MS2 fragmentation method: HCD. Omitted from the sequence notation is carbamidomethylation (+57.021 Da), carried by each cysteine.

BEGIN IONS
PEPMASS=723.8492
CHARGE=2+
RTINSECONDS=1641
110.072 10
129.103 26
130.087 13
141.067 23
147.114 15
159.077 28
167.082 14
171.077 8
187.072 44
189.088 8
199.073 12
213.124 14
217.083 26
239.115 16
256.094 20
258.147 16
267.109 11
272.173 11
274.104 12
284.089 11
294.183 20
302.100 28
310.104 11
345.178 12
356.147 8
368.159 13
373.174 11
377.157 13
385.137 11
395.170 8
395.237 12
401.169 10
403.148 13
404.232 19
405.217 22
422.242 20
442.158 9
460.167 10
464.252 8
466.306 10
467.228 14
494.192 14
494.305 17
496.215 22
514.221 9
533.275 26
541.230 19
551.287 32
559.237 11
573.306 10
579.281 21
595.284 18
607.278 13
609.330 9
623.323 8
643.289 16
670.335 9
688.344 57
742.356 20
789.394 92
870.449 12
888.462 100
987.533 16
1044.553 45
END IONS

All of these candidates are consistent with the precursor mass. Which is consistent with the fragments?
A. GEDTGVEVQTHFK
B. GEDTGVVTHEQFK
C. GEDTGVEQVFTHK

B = GEDTGVVTHEQFK. Matched ions (b and y): 11 for A, 15 for B and 10 for C.

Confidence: 99%
Ions assigned: 147.114 y1, 294.183 y2, 422.242 y3, 551.287 y4, 688.344 y5, 789.394 y6, 888.462 y7, 987.533 y8, 1044.553 y9, 573.306 y10 2+, 187.072 b2, 302.100 b3, 403.148 b4, 460.167 b5, 559.237 b6, 129.103 y1-H2O, 130.087 y1-NH3, 404.232 y3-H2O, 405.217 y3-NH3, 533.275 y4-H2O, 670.335 y5-H2O, 870.449 y7-H2O, 284.089 b3-H2O, 385.137 b4-H2O, 442.158 b5-H2O, 541.230 b6-H2O, 159.077 a2, 274.104 a3, 189.088 int(DT-CO), 199.073 int(DT-H2O), 217.083 int(DT), 239.115 int(TH), 258.147 int(TGV), 267.109 int(HE), 368.159 int(THE), 373.174 int(DTGV), 377.157 int(HEQ-H2O), 395.170 int(HEQ), 467.228 int(VTHE), 496.215 int(THEQ), 110.072 imm(H)